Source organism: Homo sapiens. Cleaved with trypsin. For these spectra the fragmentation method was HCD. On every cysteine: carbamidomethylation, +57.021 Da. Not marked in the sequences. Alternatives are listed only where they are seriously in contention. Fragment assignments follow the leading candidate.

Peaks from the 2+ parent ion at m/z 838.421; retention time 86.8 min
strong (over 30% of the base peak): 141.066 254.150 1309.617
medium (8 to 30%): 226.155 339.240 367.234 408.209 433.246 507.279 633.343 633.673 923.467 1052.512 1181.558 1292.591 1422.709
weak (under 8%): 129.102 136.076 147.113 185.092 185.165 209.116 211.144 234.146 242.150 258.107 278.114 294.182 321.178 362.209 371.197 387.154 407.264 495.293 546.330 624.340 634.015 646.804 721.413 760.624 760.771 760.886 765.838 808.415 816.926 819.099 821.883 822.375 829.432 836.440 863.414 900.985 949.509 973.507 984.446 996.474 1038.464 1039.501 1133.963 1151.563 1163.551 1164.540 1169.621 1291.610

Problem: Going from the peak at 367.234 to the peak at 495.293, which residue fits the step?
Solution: The match is glutamine (Q): gap 128.059, residue mass 128.059.

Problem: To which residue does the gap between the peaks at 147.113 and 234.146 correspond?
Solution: The match is serine (S): gap 87.033, residue mass 87.032.

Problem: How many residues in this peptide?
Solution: It has 15 residues.

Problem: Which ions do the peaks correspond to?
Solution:
129.102 y1-H2O
141.066 b1
147.113 y1
226.155 a2
234.146 y2
242.150 int IQ
254.150 b2
258.107 int QE
321.178 y3
339.240 a3
367.234 b3
387.154 int QEE
408.209 y4
495.293 b4
507.279 y5
624.340 b5
646.804 y12-NH3(2+)
721.413 y7
829.432 p-H2O(2+)
836.440 y8
923.467 y9
1038.464 b9-H2O
1052.512 y10
1151.563 b10-H2O
1163.551 y11-H2O
1164.540 y11-NH3
1181.558 y11
1291.610 y12-H2O
1292.591 y12-NH3
1309.617 y12
1422.709 y13

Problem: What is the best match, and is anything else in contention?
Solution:
  (+43.01)-PLIQEESDTIVSSSK: very strong, 99%